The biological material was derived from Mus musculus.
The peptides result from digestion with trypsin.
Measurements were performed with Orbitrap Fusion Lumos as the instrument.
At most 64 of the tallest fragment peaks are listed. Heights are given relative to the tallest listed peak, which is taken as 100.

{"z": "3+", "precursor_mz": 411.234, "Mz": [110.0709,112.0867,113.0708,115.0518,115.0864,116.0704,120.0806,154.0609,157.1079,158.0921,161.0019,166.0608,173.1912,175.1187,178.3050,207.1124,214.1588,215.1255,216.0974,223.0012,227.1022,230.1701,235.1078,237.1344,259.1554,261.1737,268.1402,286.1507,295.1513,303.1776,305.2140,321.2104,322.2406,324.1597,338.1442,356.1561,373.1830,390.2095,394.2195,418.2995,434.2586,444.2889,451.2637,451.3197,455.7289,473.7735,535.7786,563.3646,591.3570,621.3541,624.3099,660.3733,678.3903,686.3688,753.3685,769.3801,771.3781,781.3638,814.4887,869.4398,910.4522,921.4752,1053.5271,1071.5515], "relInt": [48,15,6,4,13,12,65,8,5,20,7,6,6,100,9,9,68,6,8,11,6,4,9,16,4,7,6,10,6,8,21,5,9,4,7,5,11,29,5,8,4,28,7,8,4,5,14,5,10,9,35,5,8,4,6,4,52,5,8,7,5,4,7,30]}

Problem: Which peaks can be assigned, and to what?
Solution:
175.1187  y1 +R
303.1776  y2 +Q
390.2095  y3 +S
624.3099  y5 +SF
771.3781  y6 +F
157.1079  y1-H2O
158.0921  y1-NH3
286.1507  y2-NH3
373.1830  y3-NH3
753.3685  y6-H2O
591.3570  b2-NH3
678.3903  b3-NH3
207.1124  int FS-CO
216.0974  int SQ
235.1078  int FS
112.0867  Imm-R-NH3
120.0806  Imm-F
305.2140  tag ion

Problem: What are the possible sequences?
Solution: (+304.21)-RFSFSQR
P(correct): 0.99